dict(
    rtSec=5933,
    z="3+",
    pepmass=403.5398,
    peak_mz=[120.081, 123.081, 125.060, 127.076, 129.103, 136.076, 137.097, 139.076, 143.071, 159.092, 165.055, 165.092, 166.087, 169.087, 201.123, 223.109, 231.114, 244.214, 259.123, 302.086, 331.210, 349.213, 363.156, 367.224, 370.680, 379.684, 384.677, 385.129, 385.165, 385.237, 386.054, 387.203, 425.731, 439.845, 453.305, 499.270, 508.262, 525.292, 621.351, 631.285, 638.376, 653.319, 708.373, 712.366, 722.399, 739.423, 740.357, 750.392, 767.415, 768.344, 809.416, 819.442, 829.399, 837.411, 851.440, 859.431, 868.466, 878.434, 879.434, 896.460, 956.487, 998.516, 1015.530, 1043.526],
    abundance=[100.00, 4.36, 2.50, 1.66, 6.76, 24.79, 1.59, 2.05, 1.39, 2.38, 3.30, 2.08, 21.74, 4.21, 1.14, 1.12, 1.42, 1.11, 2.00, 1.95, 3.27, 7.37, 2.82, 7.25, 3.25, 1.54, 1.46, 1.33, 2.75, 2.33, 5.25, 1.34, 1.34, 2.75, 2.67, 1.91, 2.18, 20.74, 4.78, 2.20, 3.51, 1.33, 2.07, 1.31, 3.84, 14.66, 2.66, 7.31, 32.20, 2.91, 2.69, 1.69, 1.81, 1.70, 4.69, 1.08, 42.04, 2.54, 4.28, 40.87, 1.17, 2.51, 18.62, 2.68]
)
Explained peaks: 120.081 Imm-F, 166.087 y1, 508.262 b4-NH3, 525.292 b4, 621.351 b5-NH3, 638.376 b5, 739.423 a6, 740.357 int. PRDLEE, 750.392 b6-NH3, 767.415 b6, 868.466 a7, 879.434 b7-NH3, 896.460 b7, 1015.530 a8, 1043.526 b8
Sequences that fit: {"RPRDLEEFF": 0.99}
Modified residues: none; Elemental formula: C55H81N15O16; Theoretical neutral mass: 1207.5986 Da; Mass error: -0.8 ppm; Explained intensity: 68%; Protein match: RNA-binding protein 39 (RBM39, Q14498); Location: 165-173; Precursor neutral mass: 1207.598 Da

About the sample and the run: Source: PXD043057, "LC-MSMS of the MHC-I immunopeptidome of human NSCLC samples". The sample was sourced from Homo sapiens. Frozen tumor tissue homogenized in CHAPS lysis buffer; MHC I complexes immunoprecipitated with W6/32 antibody beads, acid-eluted, peptides desalted on C18 stage tips; label-free nanoLC-MS/MS (C18, positive mode) on Q Exactive HF or Orbitrap Exploris 480. The sample: material: lung tumor tissue; clinical group: non-small cell lung carcinoma; extract: MHC class I immunoprecipitation (W6/32), eluted peptides. Enzyme field: none; sample not digested.